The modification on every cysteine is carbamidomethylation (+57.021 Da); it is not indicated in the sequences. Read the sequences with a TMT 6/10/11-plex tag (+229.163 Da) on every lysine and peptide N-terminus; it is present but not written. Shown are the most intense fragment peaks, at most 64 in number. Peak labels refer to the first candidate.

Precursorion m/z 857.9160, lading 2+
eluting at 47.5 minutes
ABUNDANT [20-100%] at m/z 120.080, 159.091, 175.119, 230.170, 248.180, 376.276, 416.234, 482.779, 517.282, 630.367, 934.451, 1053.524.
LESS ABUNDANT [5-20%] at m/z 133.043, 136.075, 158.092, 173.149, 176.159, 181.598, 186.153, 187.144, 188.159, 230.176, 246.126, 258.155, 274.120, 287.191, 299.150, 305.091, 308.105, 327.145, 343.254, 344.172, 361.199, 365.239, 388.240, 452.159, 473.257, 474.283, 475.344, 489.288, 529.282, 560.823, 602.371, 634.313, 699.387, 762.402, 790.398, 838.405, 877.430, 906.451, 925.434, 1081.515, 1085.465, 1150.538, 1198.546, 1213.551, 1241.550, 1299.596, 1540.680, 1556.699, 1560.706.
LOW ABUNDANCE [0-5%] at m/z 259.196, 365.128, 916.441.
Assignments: [(175.119, "y1"), (361.199, "y2"), (474.283, "y3"), (634.313, "y4"), (838.405, "y6"), (925.434, "y7"), (1085.465, "y8"), (1198.546, "y9"), (1299.596, "y10"), (287.191, "b1"), (416.234, "b2"), (517.282, "b3"), (630.367, "b4"), (790.398, "b5"), (877.430, "b6"), (934.451, "b7"), (1081.515, "b8"), (1241.550, "b9"), (158.092, "y1-17"), (344.172, "y2-17"), (916.441, "b7-18"), (259.196, "a1"), (388.240, "a2"), (489.288, "a3"), (602.371, "a4"), (762.402, "a5"), (906.451, "a7"), (1053.524, "a8"), (1213.551, "a9"), (246.126, "int(LC-28)"), (274.120, "int(LC)"), (305.091, "int(CSG)"), (308.105, "int(FC)"), (365.128, "int(GFC)"), (452.159, "int(CSGF)"), (120.080, "F immonium"), (133.043, "C(cam) immonium"), (159.091, "W immonium"), (230.170, "cleaved tag")]
Assignment: GETLCSGFCLWR
Probability: 99%
Modifications: only the fixed ones
Elemental formula: C72[13C]4H116N19[15N]O21S2
Bond coverage: 11 of 11
Source protein: Acyl-coenzyme A thioesterase 11 (Acot11, F1LX28)
Measured neutral mass: 1713.817 Da
Order not shown by the fragments: none

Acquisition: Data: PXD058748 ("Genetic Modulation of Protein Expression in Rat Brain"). Organism(s): Rattus norvegicus. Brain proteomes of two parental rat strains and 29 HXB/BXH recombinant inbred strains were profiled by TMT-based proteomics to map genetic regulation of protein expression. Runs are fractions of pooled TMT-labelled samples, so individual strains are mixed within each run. Conditions of this sample: material: whole brain. Digestion was done with trypsin. For these measurements the instrument was Orbitrap Fusion and fragmentation was done by HCD.